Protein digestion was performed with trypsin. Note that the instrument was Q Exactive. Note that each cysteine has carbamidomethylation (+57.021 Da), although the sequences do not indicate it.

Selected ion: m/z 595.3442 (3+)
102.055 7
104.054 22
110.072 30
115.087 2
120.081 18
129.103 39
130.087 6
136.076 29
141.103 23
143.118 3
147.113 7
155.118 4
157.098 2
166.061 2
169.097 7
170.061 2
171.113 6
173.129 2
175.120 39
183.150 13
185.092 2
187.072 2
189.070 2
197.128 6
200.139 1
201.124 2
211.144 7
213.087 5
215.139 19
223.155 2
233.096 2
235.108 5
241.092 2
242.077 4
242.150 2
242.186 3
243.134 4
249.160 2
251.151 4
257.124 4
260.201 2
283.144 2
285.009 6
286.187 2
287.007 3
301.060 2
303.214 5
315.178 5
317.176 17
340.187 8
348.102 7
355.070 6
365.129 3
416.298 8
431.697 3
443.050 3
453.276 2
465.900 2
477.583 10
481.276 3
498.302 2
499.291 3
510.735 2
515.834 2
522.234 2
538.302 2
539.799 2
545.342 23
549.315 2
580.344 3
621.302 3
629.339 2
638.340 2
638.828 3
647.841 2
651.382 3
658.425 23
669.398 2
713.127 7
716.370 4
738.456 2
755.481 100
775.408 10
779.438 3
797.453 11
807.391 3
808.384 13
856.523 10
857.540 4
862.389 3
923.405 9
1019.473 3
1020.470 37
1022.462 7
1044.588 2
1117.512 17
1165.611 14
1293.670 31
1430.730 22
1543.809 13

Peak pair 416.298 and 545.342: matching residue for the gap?
The gap comes to 129.044. The residue that fits is glutamate (E), residue mass 129.043.

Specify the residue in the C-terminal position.
Arginine, i.e. R.

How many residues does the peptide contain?
17 amino acid residues.

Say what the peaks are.
a1 at 102.055 | immonium M at 104.054 | y1 at 175.120 | b2 at 187.072 | y3-NH3^2 at 200.139 | int(AVA) at 242.150 | y2-NH3 at 286.187 | y2 at 303.214 | int(PLE) at 340.187 | y3 at 416.298 | b5-H2O at 481.276 | b5 at 499.291 | y4 at 545.342 | y10-H2O^2 at 549.315 | b6-H2O at 580.344 | b7-H2O at 651.382 | y5 at 658.425 | b7 at 669.398 | y6-NH3 at 738.456 | y6 at 755.481 | b9-H2O at 779.438 | b9 at 797.453 | y7 at 856.523 | y9 at 1044.588

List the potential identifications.
EGLKAVAAGMTPLELKR (confident)
Likely also present: EILHQSFRPEFLNR [z=3] - b2 at 243.134 | y6 at 775.408 | y9 at 1165.611 | y10 at 1293.670 | y11 at 1430.730 | y12 at 1543.809